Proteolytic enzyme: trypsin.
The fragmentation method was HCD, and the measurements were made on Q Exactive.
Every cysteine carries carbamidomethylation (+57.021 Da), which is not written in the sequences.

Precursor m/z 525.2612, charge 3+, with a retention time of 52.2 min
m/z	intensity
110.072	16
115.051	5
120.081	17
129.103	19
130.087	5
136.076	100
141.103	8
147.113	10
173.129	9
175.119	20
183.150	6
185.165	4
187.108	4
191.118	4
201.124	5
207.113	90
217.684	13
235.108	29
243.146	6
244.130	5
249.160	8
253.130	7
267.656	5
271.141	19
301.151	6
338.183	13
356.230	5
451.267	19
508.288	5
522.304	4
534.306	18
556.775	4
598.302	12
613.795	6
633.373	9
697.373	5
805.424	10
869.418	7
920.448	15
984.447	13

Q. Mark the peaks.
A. 175.119 -> y1+ +R; 338.183 -> y2+ +Y; 451.267 -> y3+ +L; 598.302 -> y4+ +M[Oxidation]; 697.373 -> y5+ +V; 869.418 -> y7+ +GD; 984.447 -> y8+ +D; 613.795 -> y9++ +K[GG]; 235.108 -> b2+ +AY; 534.306 -> y4-CH4SO+; 633.373 -> y5-CH4SO+; 805.424 -> y7-CH4SO+; 920.448 -> y8-CH4SO+; 207.113 -> a2+; 356.230 -> int LK[GG]; 136.076 -> imm(Y)

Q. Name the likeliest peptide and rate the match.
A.
1) AYLK[GG]DGDVM[Oxidation]LYR - 99%